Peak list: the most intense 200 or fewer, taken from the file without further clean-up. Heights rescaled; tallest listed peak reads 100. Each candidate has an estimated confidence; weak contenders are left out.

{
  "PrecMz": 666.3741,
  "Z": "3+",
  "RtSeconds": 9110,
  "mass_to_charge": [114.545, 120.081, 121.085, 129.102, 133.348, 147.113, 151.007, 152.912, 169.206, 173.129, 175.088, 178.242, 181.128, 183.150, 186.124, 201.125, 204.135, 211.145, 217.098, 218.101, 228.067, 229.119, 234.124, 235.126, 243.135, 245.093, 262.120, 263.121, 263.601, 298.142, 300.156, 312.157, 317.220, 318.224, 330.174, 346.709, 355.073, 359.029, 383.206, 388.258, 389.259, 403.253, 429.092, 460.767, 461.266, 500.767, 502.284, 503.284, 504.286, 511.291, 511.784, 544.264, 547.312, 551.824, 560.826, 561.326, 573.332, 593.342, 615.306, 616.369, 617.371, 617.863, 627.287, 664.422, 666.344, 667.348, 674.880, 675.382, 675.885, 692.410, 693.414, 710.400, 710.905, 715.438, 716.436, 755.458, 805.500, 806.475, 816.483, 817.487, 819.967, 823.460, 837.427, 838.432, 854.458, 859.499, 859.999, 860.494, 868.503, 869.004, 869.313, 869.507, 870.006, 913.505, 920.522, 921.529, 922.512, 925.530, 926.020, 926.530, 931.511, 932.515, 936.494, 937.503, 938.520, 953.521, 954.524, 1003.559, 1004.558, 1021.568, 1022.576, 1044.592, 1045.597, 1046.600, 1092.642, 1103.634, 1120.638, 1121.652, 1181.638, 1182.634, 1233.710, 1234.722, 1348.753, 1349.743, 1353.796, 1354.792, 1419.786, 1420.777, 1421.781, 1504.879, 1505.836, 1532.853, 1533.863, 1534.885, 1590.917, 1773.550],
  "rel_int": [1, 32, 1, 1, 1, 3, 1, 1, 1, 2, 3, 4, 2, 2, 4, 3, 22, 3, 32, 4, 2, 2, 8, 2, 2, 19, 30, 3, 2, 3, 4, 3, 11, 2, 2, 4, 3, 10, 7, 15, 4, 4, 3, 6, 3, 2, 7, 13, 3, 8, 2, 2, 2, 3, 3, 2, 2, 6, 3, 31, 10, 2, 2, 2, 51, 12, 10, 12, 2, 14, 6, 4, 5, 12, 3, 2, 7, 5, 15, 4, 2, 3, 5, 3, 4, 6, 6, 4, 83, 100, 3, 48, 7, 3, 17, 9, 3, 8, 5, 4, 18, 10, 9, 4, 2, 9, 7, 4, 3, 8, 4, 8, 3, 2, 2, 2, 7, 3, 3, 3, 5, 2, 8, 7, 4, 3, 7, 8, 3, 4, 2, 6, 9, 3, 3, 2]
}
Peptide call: FNPERPLVLDTVLDAIGK [99%]
PTMs: none | Monoisotopic mass: 1996.0993 Da | Precursor mass error: +0.6 ppm | Intensity explained: 63% | Cleavages seen: 16 of 17 | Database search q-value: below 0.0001 | Protein: Cystathionine beta-synthase cbs-1 (cbs-1, G5EFH8) | Location: 371-388 | Species: Caenorhabditis elegans
Fragment matches: imm. F = 120.08 | imm. F M+1 = 121.09 | y1-H2O = 129.10 | y1 = 147.11 | int TV-CO = 173.13 | int PL-CO = 183.15 | y2-H2O = 186.12 | int TV = 201.13 | y2 = 204.14 | int PL = 211.15 | int LD = 229.12 | a2 = 234.12 | a2 M+1 = 235.13 | b2-NH3 = 245.09 | b2 = 262.12 | b2 M+1 = 263.12 | int LDA = 300.16 | y3 = 317.22 | y3 M+1 = 318.22 | int PER = 383.21 | y4 = 388.26 | y4 M+1 = 389.26 | y5 = 503.28 | y5 M+1 = 504.29 | int PERPL = 593.34 | y6 = 616.37 | y6 M+1 = 617.37 | b5-NH3 = 627.29 | int PERPLV = 692.41 | int PERPLV M+1 = 693.41 | y7 = 715.44 | y7 M+1 = 716.44 | y14++ = 755.46 | y8 = 816.48 | y8 M+1 = 817.49 | y15++ = 819.97 | b7-NH3 = 837.43 | b7-NH3 M+1 = 838.43 | b7 = 854.46 | y16-H2O++ = 859.50 | y16-H2O++ M+1 = 860.00 | y16-H2O++ M+2 = 860.49 | y16++ = 868.50 | y16++ M+1 = 869.00 | y16++ M+2 = 869.51 | y16++ M+3 = 870.01 | y9-H2O = 913.51 | y17++ = 925.53 | b17++ = 926.02 | y9 = 931.51 | y9 M+1 = 932.52 | b8-NH3 = 936.49 | b8-NH3 M+1 = 937.50 | b8 = 953.52 | b8 M+1 = 954.52 | y10 = 1044.59 | y10 M+1 = 1045.60 | y10 M+2 = 1046.60 | b10 = 1181.64 | b10 M+1 = 1182.63 | y13 = 1353.80 | y13 M+1 = 1354.79

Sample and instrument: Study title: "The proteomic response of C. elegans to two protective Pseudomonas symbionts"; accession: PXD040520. organism=Caenorhabditis elegans. Experimental condition: material: whole body; genotype: wild type; treatment: Pseudomonas lurida MYb11; time: 12 h post L4 (young adult); medium: peptone-free medium plates. The digest was prepared with trypsin. Mass spectrometer Orbitrap Fusion Lumos, fragmentation HCD.